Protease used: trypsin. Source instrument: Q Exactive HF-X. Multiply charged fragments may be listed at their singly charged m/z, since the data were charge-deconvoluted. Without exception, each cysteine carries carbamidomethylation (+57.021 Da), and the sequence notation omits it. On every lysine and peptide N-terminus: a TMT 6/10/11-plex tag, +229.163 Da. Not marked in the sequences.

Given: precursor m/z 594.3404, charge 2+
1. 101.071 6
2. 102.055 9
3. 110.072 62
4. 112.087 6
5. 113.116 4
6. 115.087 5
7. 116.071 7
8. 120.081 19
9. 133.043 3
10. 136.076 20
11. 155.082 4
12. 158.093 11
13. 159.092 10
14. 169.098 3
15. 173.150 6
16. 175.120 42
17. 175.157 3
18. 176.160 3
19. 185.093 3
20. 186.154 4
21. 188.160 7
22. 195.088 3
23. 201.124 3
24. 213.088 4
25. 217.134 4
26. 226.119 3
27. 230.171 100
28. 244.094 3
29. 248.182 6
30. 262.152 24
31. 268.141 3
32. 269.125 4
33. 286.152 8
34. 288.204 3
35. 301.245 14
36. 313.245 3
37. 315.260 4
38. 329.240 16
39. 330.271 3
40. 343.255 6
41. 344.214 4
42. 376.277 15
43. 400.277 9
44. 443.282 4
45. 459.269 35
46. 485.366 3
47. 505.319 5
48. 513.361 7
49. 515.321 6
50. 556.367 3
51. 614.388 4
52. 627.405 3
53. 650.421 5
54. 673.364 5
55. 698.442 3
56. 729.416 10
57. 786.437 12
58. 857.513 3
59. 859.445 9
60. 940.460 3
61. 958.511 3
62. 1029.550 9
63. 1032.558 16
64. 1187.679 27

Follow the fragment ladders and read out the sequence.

Precursor record: m/z 594.3404 | charge 2+ | neutral mass 1186.666 Da.

y series, C-terminal residue first, counted from water plus a proton (19.018):
y1 175.120: +156.102 = R
y? 459.269: +284.149 = a gap, perhaps Q + R
y? 673.364: +214.095 = a gap, perhaps D + V
y? 859.445: +186.081 = W
Intact peptide (MH+) less the final y ion: 328.23 = V with the terminal +229.16

b ladder, read from the N-terminal end, beginning with a proton (1.007):
b1 329.240: +328.233 = V with the terminal +229.16
b2 515.321: +186.081 = W
b3 614.388: +99.067 = V
b4 729.416: +115.028 = D
b5 786.437: +57.021 = G
Subtracting water and the last b ion from MH+: 383.23 = a gap of unknown composition

The complement of y 175.120 lies 227.12 from b 786.437: a gap, perhaps A + R, or L/I + N, or Q + V

Partial sequence: VWVDG[gap 227.12]R.

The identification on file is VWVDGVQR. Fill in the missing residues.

Gap 227.12 -> VQ (227.127)
Total: 1186.666 Da calculated, 1186.666 Da from the precursor.

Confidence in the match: 99%
Matched peaks: 101.071 (imm(Q)); 112.087 (imm(R-NH3)); 158.093 (y1-NH3); 159.092 (imm(W)); 175.120 (y1); 230.171 (intact tag); 286.152 (y2-NH3); 301.245 (a1); 329.240 (b1); 459.269 (y4); 515.321 (b2); 614.388 (b3); 673.364 (y6); 729.416 (b4); 786.437 (b5); 859.445 (y7); 1187.679 (precursor)